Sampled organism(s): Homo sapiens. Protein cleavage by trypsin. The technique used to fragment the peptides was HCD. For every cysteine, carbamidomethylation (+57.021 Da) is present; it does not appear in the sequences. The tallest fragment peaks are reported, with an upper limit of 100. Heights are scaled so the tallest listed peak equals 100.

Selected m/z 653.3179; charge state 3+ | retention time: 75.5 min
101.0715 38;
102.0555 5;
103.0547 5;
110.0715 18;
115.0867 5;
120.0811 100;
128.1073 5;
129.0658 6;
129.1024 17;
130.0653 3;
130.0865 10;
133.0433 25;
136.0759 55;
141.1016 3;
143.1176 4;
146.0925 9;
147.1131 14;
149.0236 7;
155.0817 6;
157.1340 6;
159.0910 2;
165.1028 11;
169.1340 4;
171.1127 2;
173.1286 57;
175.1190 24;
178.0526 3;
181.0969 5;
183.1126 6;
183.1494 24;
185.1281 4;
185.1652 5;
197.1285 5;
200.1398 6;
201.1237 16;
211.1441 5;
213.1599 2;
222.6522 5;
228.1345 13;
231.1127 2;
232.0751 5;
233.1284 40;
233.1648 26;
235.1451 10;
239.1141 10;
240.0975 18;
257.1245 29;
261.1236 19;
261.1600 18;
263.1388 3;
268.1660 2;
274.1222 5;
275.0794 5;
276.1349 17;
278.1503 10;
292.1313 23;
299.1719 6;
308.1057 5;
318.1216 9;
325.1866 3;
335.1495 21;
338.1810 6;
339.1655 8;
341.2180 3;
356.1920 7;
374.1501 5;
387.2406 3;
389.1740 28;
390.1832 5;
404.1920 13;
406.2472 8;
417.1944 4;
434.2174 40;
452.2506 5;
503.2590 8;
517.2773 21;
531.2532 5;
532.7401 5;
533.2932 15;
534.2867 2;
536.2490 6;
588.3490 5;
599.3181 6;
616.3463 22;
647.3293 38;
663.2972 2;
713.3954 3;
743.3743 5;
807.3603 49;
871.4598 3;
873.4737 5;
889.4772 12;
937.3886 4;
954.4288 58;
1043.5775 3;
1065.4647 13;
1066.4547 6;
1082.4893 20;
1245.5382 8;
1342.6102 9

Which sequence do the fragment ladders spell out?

At charge 3+, a precursor m/z of 653.3179 gives a neutral mass of 1956.932 Da.

y series, C-terminal residue first, counted from water plus a proton (19.018):
y1 175.1190: +156.1012 = R
y2 335.1495: +160.0305 = C(+57.02)
y3 434.2174: +99.0679 = V
y5 647.3293: +213.1119 = possibly G + R, or N + V (order not shown)
y6 807.3603: +160.0310 = C(+57.02)
y7 954.4288: +147.0685 = F
y8 1082.4893: +128.0605 = Q
y10 1342.6102: +260.1209 = possibly L/I + M(+15.99), or P + Y (order not shown)
Interval from the last y ion to the full peptide (MH+): 615.33 = a stretch that the mass alone does not identify

b ions in order from the N-terminus, measured from a proton (1.007):
b2 261.1600: +260.1527 = possibly F + L/I (order not shown)
b4 517.2773: +256.1173 = possibly Q + Q
b5 616.3463: +99.0690 = V
b6 713.3954: +97.0491 = P

Given the precursor mass, the b ion at 713.3954 and the y ion at 1082.4893 break bonds that are 163.06 apart: Y

What the steps support is <gap 260.1527><gap 256.1173>VPYQFC<gap 213.1119>VCR; they leave the rest open.

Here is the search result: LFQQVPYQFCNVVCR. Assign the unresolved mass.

260.1527 Da is LF, whose residues add up to 260.152.
256.1173 Da is QQ, whose residues add up to 256.117.
213.1119 Da is NV, whose residues add up to 213.111.
Peptide mass: 1956.934 Da (calculated).

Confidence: 0.99
Peak labels:
| m/z | ion |
|---|---|
| 175.1190 | y1 |
| 335.1495 | y2 |
| 434.2174 | y3 |
| 647.3293 | y5 |
| 807.3603 | y6 |
| 954.4288 | y7 |
| 1082.4893 | y8 |
| 1342.6102 | y10 |
| 261.1600 | b2 |
| 517.2773 | b4 |
| 616.3463 | b5 |
| 713.3954 | b6 |
| 318.1216 | y2-17 |
| 417.1944 | y3-17 |
| 1065.4647 | y8-17 |
| 663.2972 | y10-17^2 |
| 599.3181 | b5-17 |
| 233.1648 | a2 |
| 588.3490 | a5 |
| 169.1340 | internal VP-28 |
| 197.1285 | internal VP |
| 200.1398 | internal QV-28 |
| 228.1345 | internal QV |
| 233.1284 | internal PY-28 |
| 257.1245 | internal QQ |
| 261.1236 | internal PY |
| 275.0794 | internal CN |
| 276.1349 | internal FQ |
| 292.1313 | internal YQ |
| 308.1057 | internal FC |
| 325.1866 | internal QVP |
| 356.1920 | internal QQV |
| 374.1501 | internal CNV |
| 404.1920 | internal FQQ |
| 503.2590 | internal FQQV |
| 536.2490 | internal PYQF |
| 101.0715 | imm. Q |
| 120.0811 | imm. F |
| 133.0433 | imm. C(cam) |
| 136.0759 | imm. Y |